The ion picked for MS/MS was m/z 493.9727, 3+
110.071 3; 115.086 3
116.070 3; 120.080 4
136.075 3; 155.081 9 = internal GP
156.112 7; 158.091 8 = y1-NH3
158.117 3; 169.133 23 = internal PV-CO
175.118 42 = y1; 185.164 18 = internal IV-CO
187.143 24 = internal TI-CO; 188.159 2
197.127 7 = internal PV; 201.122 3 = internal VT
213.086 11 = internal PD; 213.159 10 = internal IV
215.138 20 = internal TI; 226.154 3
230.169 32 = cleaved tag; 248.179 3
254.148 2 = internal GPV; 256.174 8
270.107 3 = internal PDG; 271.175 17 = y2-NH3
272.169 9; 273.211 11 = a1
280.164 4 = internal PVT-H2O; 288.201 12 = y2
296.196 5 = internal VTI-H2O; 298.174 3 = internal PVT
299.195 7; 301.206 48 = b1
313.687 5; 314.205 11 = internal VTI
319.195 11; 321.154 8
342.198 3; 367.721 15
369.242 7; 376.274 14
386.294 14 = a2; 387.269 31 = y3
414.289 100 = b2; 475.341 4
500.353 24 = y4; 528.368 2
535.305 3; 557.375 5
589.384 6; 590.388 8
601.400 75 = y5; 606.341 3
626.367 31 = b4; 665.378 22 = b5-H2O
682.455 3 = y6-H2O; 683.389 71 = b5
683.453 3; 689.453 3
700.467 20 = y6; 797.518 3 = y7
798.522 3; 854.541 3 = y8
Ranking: {"(tmt)-ALPDGPVTIVIR": "near certain"}
PTMs: a TMT 6/10/11-plex tag on the N-terminus; Molecular formula: C65[13C]4H119N16[15N]O18; Precursor mass error: -4.1 ppm; Explained intensity: 82%; Backbone bonds with an ion: 10 of 11; Protein: Pro-interleukin-16 (Il16, O54824); Measured neutral mass: 1478.896 Da; Stretches of unproven order: P3-D4

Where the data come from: Source species: Mus musculus. Sample details: material: CD4+ T cell blasts; extract: streptavidin affinity purification; mixed: p110δ-AviTag vs control pull-down, unstimulated vs TCR-stimulated. Cleavage enzyme: trypsin. The fragmentation method was HCD, and the measurements were made on Q Exactive Plus.